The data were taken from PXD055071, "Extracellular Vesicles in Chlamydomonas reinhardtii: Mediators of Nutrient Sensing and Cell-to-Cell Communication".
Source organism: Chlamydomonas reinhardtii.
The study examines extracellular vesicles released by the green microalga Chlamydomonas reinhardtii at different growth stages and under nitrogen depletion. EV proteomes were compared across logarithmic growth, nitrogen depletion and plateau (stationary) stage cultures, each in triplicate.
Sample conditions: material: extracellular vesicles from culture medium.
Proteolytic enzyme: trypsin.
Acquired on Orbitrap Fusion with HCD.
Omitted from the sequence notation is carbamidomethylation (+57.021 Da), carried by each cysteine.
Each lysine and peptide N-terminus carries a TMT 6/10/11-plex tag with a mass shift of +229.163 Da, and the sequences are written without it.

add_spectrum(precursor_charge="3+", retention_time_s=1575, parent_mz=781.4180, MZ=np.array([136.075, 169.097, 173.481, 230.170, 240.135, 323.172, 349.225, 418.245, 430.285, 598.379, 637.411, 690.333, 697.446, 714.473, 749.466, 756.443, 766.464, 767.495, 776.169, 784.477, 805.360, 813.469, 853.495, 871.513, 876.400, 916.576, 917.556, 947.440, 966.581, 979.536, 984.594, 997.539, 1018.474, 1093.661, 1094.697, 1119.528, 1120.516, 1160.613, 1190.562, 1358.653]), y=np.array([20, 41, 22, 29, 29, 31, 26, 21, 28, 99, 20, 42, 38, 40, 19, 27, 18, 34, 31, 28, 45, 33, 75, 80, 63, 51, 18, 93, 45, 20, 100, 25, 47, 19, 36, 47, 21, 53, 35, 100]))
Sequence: SLPAVSSLPAATAAADCNAAVR
Assignment confidence: almost certain
Other contenders: nothing close
Theoretical neutral mass: 2341.2263 Da | Intensity explained: 66% | Backbone bonds with an ion: 13 of 21 | Residues the ladder does not order: S1-L2, P3-A4, P9-A10, C17-R22
Assigned peaks: y6 (690.333), y7 (805.360), y8 (876.400), y9 (947.440), y10 (1018.474), y11 (1119.528), y12 (1190.562), y14 (1358.653), b2 (430.285), b4 (598.379), b5 (697.446), b6 (784.477), b7 (871.513), b8 (984.594), b6-H2O (766.464), b7-H2O (853.495), b8-H2O (966.581), internal-PA (169.097), internal-PAA (240.135), intact tag (230.170)